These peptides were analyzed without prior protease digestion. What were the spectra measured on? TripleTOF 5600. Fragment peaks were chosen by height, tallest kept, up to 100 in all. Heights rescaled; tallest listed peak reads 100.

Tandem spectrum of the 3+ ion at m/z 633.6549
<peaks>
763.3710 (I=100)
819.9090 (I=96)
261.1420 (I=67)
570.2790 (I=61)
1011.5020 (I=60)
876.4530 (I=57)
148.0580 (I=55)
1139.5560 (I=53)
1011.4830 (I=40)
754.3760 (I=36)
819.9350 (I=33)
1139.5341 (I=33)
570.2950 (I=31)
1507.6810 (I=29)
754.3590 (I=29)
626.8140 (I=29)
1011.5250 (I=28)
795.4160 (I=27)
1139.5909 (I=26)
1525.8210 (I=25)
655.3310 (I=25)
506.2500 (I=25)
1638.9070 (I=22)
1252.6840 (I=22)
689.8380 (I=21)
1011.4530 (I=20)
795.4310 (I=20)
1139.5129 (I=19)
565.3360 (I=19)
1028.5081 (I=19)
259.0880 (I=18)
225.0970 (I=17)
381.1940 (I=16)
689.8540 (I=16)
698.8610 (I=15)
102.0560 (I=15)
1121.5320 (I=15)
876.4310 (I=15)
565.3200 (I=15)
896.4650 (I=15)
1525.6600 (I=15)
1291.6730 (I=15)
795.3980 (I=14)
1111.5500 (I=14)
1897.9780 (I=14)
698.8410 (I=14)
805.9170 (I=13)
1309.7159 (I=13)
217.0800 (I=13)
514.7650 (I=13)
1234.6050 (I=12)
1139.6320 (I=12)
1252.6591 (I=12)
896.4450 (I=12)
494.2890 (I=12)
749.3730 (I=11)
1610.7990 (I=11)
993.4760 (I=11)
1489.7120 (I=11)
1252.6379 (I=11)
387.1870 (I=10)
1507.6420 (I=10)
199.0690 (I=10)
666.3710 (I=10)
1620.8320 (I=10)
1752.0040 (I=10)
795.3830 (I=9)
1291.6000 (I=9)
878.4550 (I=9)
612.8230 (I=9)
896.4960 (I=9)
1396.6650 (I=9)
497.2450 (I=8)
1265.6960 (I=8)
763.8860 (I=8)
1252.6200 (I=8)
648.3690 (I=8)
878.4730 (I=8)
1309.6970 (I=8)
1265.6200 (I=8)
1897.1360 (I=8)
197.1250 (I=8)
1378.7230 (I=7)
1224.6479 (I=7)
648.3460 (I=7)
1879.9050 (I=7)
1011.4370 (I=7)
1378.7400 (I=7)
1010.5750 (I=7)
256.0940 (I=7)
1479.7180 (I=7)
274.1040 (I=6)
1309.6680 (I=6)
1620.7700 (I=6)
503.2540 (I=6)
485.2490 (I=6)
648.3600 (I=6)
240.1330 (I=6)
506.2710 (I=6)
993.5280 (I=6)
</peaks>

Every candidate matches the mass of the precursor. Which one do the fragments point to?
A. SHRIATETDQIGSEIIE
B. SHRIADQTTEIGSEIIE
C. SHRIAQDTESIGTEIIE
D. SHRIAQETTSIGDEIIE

A fits best.

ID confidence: firm
Peak annotations:
* 102.0560 = Imm-E
* 148.0580 = y1
* 199.0690 = internal-TD-H2O
* 217.0800 = internal-TD
* 225.0970 = b2
* 256.0940 = internal-GSE-H2O
* 261.1420 = y2
* 274.1040 = internal-GSE
* 381.1940 = b3
* 387.1870 = internal-IGSE
* 485.2490 = y4-H2O
* 494.2890 = b4
* 497.2450 = b9-H2O(2+)
* 503.2540 = y4
* 506.2500 = b9(2+)
* 565.3200 = b5
* 570.2790 = b10(2+)
* 626.8140 = b11(2+)
* 648.3600 = b6-H2O
* 655.3310 = b12(2+)
* 666.3710 = b6
* 689.8380 = b13-H2O(2+)
* 698.8410 = b13(2+)
* 754.3590 = b14-H2O(2+)
* 763.3710 = b14(2+)
* 795.4160 = b7
* 819.9090 = b15(2+)
* 876.4530 = b16(2+)
* 878.4550 = b8-H2O
* 896.4650 = b8
* 993.4760 = b9-H2O
* 1011.4830 = b9
* 1111.5500 = a10
* 1121.5320 = b10-H2O
* 1139.5341 = b10
* 1224.6479 = a11
* 1234.6050 = b11-H2O
* 1252.6200 = b11
* 1291.6730 = b12-H2O
* 1309.6680 = b12
* 1378.7230 = b13-H2O
* 1396.6650 = b13
* 1507.6810 = b14-H2O
* 1620.7700 = b15-H2O